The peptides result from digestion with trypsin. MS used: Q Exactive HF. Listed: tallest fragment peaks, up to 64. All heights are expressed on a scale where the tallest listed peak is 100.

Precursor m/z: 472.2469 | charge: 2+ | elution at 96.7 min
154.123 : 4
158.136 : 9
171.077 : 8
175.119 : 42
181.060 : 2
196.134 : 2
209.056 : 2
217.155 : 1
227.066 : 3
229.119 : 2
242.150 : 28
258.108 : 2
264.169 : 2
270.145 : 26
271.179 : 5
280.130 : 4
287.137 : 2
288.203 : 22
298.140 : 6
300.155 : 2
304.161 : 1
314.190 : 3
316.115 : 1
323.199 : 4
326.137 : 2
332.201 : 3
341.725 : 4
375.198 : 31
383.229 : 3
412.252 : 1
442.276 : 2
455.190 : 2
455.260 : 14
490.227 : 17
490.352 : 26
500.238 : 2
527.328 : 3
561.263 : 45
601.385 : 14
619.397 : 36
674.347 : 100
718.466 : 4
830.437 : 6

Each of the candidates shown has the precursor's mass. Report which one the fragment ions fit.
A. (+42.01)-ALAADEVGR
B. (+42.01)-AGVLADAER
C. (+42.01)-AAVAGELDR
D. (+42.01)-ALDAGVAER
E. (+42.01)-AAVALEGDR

(+42.01)-AGVLADAER (B).

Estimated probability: 0.99
Fragment ions:
  175.119 y1
  304.161 y2
  375.198 y3
  490.227 y4
  561.263 y5
  674.347 y6
  830.437 y8
  171.077 b2
  270.145 b3
  383.229 b4
  287.137 y2-NH3
  242.150 a3
  258.108 int(ADA)
  300.155 int(LAD)
  316.115 int(DAE)